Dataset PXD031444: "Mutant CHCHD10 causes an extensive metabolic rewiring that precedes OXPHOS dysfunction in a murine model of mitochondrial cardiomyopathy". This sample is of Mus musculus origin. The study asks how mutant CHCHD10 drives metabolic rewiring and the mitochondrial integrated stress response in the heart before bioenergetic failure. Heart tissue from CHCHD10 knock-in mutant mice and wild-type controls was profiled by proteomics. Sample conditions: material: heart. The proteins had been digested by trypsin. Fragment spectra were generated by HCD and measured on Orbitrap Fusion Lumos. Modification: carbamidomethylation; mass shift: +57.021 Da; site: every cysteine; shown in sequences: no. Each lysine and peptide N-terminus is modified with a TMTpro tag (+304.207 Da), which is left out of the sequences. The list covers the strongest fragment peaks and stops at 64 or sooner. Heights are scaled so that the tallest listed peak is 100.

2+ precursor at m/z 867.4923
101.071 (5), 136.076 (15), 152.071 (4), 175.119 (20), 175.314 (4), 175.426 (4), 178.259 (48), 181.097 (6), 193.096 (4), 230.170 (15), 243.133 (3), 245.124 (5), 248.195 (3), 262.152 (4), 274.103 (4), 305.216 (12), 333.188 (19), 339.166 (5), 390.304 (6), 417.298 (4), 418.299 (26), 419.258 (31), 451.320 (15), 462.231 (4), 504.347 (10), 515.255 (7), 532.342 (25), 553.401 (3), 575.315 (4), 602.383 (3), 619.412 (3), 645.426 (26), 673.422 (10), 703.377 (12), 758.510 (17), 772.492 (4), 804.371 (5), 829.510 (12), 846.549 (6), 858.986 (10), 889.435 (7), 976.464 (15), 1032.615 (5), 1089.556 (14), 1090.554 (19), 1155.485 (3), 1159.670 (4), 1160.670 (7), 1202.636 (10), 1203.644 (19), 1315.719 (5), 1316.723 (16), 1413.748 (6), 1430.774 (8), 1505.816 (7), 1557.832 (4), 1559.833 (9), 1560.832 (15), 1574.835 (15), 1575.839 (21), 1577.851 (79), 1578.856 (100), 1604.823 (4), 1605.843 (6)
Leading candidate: NLLLSGEQLEASR (prob. 99%)
Mods: only the fixed ones
Elemental formula: C68[13C]7H129N19[15N]2O25
Error: +3.3 ppm
Explained intensity: 34%
Protein: Sideroflexin-3 (Sfxn3, Q91V61)
Location: 35-47
Order taken from the database: G6-E7
Peaks accounted for:
  175.119 y1 +R
  262.152 y2 +S
  333.188 y3 +A
  462.231 y4 +E
  575.315 y5 +L
  703.377 y6 +Q
  889.435 y8 +GE
  976.464 y9 +S
  1089.556 y10 +L
  1202.636 y11 +L
  1315.719 y12 +L
  419.258 b1 +N
  532.342 b2 +L
  645.426 b3 +L
  758.510 b4 +L
  1159.670 b8
  245.124 y2-17
  504.347 a2
  858.986 precursor-17(2+)
  274.103 int SGE
  101.071 immonium Q
  305.216 cleaved tag
  1090.554 y10+i